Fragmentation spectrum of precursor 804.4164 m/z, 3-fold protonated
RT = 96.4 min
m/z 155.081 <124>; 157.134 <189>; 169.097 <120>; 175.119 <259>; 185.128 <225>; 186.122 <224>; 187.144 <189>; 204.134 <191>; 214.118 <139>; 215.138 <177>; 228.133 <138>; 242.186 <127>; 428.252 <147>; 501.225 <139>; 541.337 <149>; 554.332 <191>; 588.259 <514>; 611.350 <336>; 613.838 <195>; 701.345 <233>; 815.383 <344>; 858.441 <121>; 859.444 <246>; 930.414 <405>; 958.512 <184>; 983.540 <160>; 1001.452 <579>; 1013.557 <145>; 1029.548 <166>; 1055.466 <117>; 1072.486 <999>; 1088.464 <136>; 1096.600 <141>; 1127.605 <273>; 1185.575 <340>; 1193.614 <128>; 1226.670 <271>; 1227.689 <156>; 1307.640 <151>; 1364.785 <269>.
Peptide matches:
* GKEIINTSGLNVIAADNLSD[Dehydrated]GAEK, probability 80%
* GKEIINTSGLNVIAADNLSDGAE[Dehydrated]K, probability 5%
Neutral mass: 2410.227 Da
Peak annotations, taking the likeliest candidate:
m/z 155.081 <124> ?; 157.134 <189> int(IA-CO); 169.097 <120> b_2-NH3; 175.119 <259> ?; 185.128 <225> int(IA); 186.122 <224> b_2; 187.144 <189> ?; 204.134 <191> ?; 214.118 <139> int(NV); 215.138 <177> ?; 228.133 <138> int(IN); 242.186 <127> ?; 428.252 <147> b_4; 501.225 <139> y_5; 541.337 <149> b_5; 554.332 <191> ?; 588.259 <514> y_6; 611.350 <336> ?; 613.838 <195> b_12++; 701.345 <233> y_7; 815.383 <344> y_8; 858.441 <121> ?; 859.444 <246> ?; 930.414 <405> y_9; 958.512 <184> ?; 983.540 <160> ?; 1001.452 <579> y_10; 1013.557 <145> b_10; 1029.548 <166> ?; 1055.466 <117> y_11-NH3; 1072.486 <999> y_11; 1088.464 <136> ?; 1096.600 <141> ?; 1127.605 <273> b_11; 1185.575 <340> y_12; 1193.614 <128> ?; 1226.670 <271> b_12; 1227.689 <156> ?; 1307.640 <151> ?; 1364.785 <269> ?.

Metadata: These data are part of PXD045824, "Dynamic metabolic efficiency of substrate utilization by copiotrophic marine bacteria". Species in the dataset: Alteromonas macleodii and Ruegeria pomeroyi DSS-3. Sample conditions: strain: DSS-3; material: cells; medium: acetate. The digestion used trypsin. The mass spectrometer used for acquisition was Orbitrap Fusion.